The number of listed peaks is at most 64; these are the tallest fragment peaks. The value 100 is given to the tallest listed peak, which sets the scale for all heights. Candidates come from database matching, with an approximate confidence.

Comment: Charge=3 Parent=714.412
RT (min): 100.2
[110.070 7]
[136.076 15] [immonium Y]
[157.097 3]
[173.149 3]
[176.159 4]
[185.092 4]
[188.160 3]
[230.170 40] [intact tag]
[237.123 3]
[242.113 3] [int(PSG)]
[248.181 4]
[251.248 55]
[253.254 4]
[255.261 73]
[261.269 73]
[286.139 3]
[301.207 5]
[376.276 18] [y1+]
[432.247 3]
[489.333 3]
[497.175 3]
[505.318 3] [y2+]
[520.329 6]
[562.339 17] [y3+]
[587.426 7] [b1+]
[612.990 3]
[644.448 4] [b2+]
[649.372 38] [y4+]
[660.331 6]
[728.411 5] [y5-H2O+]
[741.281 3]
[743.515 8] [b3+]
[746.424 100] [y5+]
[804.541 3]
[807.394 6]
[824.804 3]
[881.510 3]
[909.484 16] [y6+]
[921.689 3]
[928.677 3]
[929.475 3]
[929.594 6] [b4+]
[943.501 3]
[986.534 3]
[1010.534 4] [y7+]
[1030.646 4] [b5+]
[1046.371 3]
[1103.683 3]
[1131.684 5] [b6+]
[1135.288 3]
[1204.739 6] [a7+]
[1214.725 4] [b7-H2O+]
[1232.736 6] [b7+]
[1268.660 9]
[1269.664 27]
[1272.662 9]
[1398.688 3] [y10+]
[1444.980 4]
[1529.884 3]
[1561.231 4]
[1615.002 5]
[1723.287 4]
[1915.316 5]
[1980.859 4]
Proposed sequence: [TMT6plex]-K[TMT6plex]GVWTTTYPSGEK[TMT6plex]
Estimated probability: 99%
Mods: a TMT 6/10/11-plex tag on the N-terminus, a TMT 6/10/11-plex tag on K1 and a TMT 6/10/11-plex tag on K13 | Matched intensity: 45% | From protein: Sperm-associated antigen 17 (MGAL_10B059837, A0A8B6EU46) | Location: 1409-1421 | Organism: Mytilus galloprovincialis | Measured neutral mass: 2140.214 Da

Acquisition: Source species: Mytilus galloprovincialis. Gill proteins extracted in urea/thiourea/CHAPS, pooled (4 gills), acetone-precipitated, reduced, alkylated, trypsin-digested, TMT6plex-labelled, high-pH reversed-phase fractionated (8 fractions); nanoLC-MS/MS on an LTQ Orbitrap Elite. Recorded for this sample: run type: fraction series; material: gills; mixed conditions: control, solvent control (acetone) and TDCPP 10 µg/L at 7 and 28 days; extract: high pH reversed-phase peptide fraction; fraction: fraction 7. Proteins were proteolysed with trypsin. Mass spectrometer: LTQ Orbitrap Elite.